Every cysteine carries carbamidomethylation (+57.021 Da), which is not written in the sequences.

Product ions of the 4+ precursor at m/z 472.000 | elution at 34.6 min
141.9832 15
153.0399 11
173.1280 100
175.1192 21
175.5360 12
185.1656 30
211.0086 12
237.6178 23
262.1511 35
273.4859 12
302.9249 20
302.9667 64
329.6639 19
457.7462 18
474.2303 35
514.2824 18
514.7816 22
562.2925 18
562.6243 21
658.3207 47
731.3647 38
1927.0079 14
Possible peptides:
1) SIPKRDSSKDLPSPDSR, probability 90%
Elemental formula: C78H133N25O29 | Calculated mass: 1883.9701 Da | Share of listed intensity explained: 53% | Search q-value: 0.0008 | From protein: Transcription factor 20 (TCF20, Q9UGU0) | Position in protein: 1310-1326
Identified fragments: 173.1280: a2, 175.1192: y1, 237.6178: y4^2, 262.1511: y2, 329.6639: y6^2, 474.2303: y4, 562.2925: y15^3, 562.6243: y15^3 13C, 658.3207: y6

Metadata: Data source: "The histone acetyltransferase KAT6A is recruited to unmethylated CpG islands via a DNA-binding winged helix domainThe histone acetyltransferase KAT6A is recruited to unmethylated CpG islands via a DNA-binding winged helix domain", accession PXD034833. Species: Homo sapiens. Sample details: strain: HEK293; material: cells; extract: FLAG immunoprecipitation. Digestion was done with trypsin. Instrument used: Q Exactive HF. Fragmentation used: HCD.